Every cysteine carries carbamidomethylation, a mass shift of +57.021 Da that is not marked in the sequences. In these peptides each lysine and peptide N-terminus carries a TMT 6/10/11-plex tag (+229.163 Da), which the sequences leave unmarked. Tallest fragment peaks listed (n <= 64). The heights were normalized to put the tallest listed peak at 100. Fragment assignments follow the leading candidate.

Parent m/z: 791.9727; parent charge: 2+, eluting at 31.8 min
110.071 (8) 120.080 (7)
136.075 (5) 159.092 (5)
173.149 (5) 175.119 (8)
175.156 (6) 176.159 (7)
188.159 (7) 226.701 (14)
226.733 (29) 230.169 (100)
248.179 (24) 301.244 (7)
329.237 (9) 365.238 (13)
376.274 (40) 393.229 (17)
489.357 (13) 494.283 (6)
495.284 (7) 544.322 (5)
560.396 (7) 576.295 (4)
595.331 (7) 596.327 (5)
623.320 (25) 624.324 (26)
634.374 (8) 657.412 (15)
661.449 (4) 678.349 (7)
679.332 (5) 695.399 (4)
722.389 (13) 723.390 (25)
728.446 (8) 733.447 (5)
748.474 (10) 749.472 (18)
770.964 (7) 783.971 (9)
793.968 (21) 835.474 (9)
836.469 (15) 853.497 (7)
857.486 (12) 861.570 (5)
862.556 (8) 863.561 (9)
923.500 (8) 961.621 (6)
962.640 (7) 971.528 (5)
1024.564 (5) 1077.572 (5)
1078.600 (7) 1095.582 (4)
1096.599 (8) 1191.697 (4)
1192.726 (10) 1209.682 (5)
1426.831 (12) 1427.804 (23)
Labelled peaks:
  376.274 y1 +K
  489.357 y2 +L
  560.396 y3 +A
  661.449 y4 +T
  748.474 y5 +S
  861.570 y6 +I
  393.229 b1 +Y
  494.283 b2 +T
  623.320 b3 +E
  722.389 b4 +V
  835.474 b5 +I
  365.238 a1
  595.331 a3
  136.075 immonium Y
  230.169 cleaved tag
  596.327 a3 iso1
Suggested sequence: YTEVISTALK [confident]
Modifications: only the fixed ones
Monoisotopic mass: 1581.9384 Da
Precursor mass error: -4.7 ppm
Matched intensity: 37%
Cleavages seen: 9 of 9
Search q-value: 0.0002
Neutral mass: 1581.931 Da
Order not fixed by the main ion series: none

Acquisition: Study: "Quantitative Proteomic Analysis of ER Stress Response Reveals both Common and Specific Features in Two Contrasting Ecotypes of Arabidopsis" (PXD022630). Sample: Arabidopsis thaliana. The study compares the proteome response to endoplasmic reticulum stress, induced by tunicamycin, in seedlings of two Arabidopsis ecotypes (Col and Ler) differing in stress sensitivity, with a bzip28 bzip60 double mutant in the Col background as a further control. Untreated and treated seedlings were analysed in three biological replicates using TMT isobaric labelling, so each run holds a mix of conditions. Conditions of this sample: material: whole seedlings. The proteins underwent trypsin digestion. Measured on Q Exactive (HCD).